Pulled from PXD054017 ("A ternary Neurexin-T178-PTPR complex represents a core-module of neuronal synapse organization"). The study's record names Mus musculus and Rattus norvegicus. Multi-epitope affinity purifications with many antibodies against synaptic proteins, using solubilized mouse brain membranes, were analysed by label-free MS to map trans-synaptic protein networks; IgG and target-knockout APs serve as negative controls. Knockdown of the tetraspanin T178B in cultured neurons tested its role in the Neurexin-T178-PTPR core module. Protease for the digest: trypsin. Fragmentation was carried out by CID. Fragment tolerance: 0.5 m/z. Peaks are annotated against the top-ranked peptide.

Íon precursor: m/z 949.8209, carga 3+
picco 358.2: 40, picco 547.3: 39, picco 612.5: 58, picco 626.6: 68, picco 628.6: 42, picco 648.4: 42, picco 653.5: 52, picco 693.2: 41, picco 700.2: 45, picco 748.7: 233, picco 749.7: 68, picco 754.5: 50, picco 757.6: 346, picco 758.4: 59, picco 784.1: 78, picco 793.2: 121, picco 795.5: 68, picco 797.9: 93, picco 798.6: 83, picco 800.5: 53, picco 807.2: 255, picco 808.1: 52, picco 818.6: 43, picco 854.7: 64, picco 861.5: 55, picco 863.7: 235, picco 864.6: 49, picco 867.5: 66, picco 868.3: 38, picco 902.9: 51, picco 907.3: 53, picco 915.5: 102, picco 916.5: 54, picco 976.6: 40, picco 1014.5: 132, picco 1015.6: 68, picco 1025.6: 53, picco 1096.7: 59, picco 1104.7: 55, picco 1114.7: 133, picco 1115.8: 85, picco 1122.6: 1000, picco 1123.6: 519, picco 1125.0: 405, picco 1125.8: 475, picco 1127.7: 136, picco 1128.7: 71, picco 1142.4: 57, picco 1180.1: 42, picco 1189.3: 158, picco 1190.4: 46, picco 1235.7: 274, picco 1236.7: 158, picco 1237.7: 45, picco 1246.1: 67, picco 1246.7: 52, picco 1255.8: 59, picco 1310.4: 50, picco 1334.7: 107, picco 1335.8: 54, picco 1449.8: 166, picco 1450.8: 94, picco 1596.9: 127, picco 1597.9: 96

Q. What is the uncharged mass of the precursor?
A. That works out to 2846.441 Da: (m/z − 1.00728) × 3.

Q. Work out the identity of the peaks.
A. 547.3 = y5, 648.4 = y6, 795.5 = y7, 1122.6 = y10, 1235.7 = y11, 1334.7 = y12, 1449.8 = y13, 1596.9 = y14, 867.5 = y15²⁺, 1125.0 = y20²⁺, 1189.3 = y21²⁺, 793.2 = y21³⁺, 1310.4 = y23²⁺, 358.2 = b3, 1114.7 = b10, 757.6 = b13²⁺, 807.2 = b14²⁺, 863.7 = b15²⁺, 1180.1 = y21-H2O²⁺, 1096.7 = b10-H2O, 748.7 = b13-H2O²⁺, 797.9 = b14-H2O²⁺, 1115.8 = b10 M+1, 1123.6 = y10 M+1, 1236.7 = y11 M+1, 1335.8 = y12 M+1, 1450.8 = y13 M+1, 1597.9 = y14 M+1

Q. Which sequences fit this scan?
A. EVELKPYIAAHFDVLPTEFTLGDDK
Probability: 99%